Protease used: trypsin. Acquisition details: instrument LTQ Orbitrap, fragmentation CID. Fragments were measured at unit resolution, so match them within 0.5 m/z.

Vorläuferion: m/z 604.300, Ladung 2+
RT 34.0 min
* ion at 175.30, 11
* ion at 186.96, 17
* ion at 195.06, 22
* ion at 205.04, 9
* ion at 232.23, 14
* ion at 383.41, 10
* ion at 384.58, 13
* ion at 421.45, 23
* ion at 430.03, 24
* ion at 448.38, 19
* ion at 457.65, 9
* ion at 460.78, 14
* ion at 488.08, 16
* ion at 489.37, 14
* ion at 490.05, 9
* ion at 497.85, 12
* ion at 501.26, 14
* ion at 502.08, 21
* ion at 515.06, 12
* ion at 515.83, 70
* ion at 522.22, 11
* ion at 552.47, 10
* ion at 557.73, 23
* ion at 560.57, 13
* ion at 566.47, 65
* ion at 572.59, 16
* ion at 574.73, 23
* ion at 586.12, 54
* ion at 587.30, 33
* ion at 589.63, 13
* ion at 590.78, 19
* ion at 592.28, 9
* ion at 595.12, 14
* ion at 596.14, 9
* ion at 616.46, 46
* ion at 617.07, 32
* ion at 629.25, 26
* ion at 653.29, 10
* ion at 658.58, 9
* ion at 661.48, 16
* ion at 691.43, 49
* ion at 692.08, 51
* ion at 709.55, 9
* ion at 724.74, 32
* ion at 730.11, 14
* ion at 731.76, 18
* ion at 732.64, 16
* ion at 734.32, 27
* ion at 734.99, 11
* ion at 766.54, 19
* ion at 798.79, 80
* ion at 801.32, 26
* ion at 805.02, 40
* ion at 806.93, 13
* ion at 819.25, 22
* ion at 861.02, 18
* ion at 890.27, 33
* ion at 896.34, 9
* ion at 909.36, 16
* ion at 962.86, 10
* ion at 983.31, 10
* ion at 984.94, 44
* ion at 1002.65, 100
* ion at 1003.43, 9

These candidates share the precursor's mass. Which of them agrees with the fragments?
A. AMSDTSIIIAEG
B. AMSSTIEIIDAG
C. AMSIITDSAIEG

Choice C, AMSIITDSAIEG.

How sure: very high
Interpreted peaks: 515.83 = b5, 692.08 = y7, 805.02 = y8, 890.27 = b9, 617.07 = b6, 819.25 = b8, 488.08 = a5, 595.12 = precursor-H2O(2+), 205.04 = y2